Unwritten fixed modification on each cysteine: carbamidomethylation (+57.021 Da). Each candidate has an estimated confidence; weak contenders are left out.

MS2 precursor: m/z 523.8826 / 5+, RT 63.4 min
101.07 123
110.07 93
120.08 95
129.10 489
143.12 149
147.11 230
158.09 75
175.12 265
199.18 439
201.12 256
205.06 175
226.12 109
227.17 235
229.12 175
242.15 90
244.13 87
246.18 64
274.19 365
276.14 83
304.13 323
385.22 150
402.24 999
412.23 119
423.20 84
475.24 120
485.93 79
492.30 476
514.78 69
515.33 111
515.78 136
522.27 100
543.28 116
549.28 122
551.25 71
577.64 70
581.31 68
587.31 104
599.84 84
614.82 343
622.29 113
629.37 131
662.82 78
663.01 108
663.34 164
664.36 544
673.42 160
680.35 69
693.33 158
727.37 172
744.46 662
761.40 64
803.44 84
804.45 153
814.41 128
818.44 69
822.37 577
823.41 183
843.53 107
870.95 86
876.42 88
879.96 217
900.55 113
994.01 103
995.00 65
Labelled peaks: 101.07 is immonium Q | 110.07 is immonium H | 158.09 is y1-17 | 175.12 is y1 | 201.12 is a2 | 229.12 is b2 | 274.19 is y2 | 385.22 is y3-17 | 402.24 is y3 | 423.20 is b4 | 515.33 is y4 | 522.27 is b5 | 549.28 is b16^3 | 629.37 is y5 | 663.01 is b19^3 | 663.34 is b19^3 13C | 680.35 is b13^2 | 727.37 is y6-17 | 814.41 is b16-18^2 | 823.41 is b16^2 | 870.95 is b17-18^2 | 879.96 is b17^2 | 994.01 is b19^2
Peptide: VEGHVSSTKPLSHQGTLIDNIQVR
P(correct): 0.90
Modified residues: none; Molecular formula: C112H187N35O37; Calculated monoisotopic mass: 2614.3827 Da; Error: -2.3 ppm; Matched intensity: 36%; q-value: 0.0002; Neutral mass: 2614.377 Da; Residues whose order the peaks leave open: V1-E2, G3-H4, S6-H13, Q14-T16, I18-D19
Likely also present: M(ox)GVANSILVK [z=2] - 147.11 is y1 | 205.06 is b2 | 246.18 is y2 | 304.13 is b3 | 673.42 is y6 | 744.46 is y7 | 843.53 is y8 | 900.55 is y9

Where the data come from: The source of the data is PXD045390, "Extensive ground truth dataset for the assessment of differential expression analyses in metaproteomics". Digestion was done with trypsin. Spectra from Orbitrap Exploris 480, fragmentation method HCD.